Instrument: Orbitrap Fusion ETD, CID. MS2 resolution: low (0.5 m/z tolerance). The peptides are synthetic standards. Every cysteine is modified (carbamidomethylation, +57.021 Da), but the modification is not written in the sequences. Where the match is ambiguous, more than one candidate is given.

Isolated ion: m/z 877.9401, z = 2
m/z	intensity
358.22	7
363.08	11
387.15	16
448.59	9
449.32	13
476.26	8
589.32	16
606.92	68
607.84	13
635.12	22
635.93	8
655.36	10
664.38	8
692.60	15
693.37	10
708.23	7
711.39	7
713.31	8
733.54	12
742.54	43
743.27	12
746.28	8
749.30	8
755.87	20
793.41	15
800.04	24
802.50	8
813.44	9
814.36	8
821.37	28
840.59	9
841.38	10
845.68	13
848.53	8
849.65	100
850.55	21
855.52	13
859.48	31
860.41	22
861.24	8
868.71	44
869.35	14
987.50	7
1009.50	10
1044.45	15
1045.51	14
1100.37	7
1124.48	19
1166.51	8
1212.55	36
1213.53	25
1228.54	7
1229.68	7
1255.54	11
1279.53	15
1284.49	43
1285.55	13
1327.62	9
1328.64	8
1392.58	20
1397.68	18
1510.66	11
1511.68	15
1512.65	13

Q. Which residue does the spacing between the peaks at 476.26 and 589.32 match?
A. A difference of 113.06 is observed; it matches leucine or isoleucine (L/I), residue mass 113.08.

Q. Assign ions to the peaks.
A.
ion	m/z
y3	363.08
y4	476.26
y5	589.32
y7	793.41
y9	1009.50
y10	1124.48
y11	1284.49
y12	1397.68
y13	1510.66
y13^2	755.87
y14^2	821.37
b3	358.22
b6	746.28
b10	1166.51
b11	1279.53
b12	1392.58
precursor-H2O^2	868.71
y11 13C	1285.55

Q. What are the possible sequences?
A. LMLLCDESGFLIESK, 99%

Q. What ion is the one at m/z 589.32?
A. The identity of the m/z 589.32 peak is y5: the last 5 residues (LIESK), charge 1+.

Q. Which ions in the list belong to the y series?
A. y3, y4, y5, y7, y9, y10, y11, y12, y13 and y14.